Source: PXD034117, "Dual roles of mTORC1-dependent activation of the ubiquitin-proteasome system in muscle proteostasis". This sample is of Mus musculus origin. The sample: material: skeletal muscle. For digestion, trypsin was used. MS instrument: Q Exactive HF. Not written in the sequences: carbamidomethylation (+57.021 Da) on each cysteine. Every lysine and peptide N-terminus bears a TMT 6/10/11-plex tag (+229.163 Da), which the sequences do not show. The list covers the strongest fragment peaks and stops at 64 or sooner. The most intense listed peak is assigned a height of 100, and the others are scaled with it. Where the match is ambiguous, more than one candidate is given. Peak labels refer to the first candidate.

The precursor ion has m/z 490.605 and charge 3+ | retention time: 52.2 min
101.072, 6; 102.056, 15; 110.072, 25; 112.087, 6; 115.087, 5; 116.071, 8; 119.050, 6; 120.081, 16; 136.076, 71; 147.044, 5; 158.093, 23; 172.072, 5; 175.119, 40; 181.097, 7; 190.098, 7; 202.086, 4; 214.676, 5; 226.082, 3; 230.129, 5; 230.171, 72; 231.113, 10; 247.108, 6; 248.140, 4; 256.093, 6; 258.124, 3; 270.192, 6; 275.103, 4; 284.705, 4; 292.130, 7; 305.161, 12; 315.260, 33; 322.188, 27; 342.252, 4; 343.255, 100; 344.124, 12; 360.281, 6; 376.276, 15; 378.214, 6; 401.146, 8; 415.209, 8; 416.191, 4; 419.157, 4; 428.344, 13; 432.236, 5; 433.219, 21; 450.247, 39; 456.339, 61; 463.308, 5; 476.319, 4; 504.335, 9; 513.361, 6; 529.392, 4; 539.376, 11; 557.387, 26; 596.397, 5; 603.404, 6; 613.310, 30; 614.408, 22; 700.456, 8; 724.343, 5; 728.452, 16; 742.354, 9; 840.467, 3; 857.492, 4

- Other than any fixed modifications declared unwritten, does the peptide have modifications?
  No, none to report.

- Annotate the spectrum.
  y1 +R = 175.119, y2 +F = 322.188, y3 +Q = 450.247, y4 +Y = 613.310, y5 +E = 742.354, b1 +L = 343.255, b2 +I = 456.339, b3 +T = 557.387, b4 +G = 614.408, b5 +N = 728.452, b6 +E = 857.492, y1-NH3 = 158.093, y2-NH3 = 305.161, y3-H2O = 432.236, y3-NH3 = 433.219, y5-H2O = 724.343, b3-H2O = 539.376, b4-H2O = 596.397, b6-NH3 = 840.467, a1 = 315.260, a2 = 428.344, a3 = 529.392, a5 = 700.456, int(GN) = 172.072, int(YQ) = 292.130, Q immonium = 101.072, E immonium = 102.056, R-NH3 immonium = 112.087, F immonium = 120.081, Y immonium = 136.076, intact tag = 230.171

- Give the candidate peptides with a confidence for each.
  LITGNEYQFR
How sure: 99%

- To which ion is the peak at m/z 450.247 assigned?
  Peak at m/z 450.247, assigned y3: the last 3 residues (QFR), charge 1+.

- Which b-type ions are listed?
  b1, b2, b3, b4, b5 and b6.

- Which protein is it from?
  Titin (Ttn, A2ASS6), residues 29905 to 29914.

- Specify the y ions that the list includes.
  y1, y2, y3, y4 and y5.